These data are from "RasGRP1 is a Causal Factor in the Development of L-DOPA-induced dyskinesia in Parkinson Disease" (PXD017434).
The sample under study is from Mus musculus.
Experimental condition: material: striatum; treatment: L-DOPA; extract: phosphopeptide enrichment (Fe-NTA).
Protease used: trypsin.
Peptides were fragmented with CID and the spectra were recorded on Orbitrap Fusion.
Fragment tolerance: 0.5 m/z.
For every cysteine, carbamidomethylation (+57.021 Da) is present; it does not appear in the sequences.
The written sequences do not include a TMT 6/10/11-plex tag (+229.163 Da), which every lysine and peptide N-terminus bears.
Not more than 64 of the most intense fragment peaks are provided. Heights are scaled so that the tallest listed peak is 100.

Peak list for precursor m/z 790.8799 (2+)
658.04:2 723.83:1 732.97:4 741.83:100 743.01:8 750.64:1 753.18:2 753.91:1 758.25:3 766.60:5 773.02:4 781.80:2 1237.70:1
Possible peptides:
1. SSAS[Phospho]FSTTAVSAR 0.10
2. SSASFSTTAVS[Phospho]AR 0.10
3. SS[Phospho]ASFSTTAVSAR 0.10
4. S[Phospho]SASFSTTAVSAR 0.10
The fragments leave the site open.
Measured neutral mass: 1579.745 Da
Explained peaks (first sequence):
658.04 2 n/a
723.83 1 n/a
732.97 4 n/a
741.83 100 precursor-98^2
743.01 8 n/a
750.64 1 n/a
753.18 2 n/a
753.91 1 n/a
758.25 3 n/a
766.60 5 n/a
773.02 4 n/a
781.80 2 n/a
1237.70 1 b11-98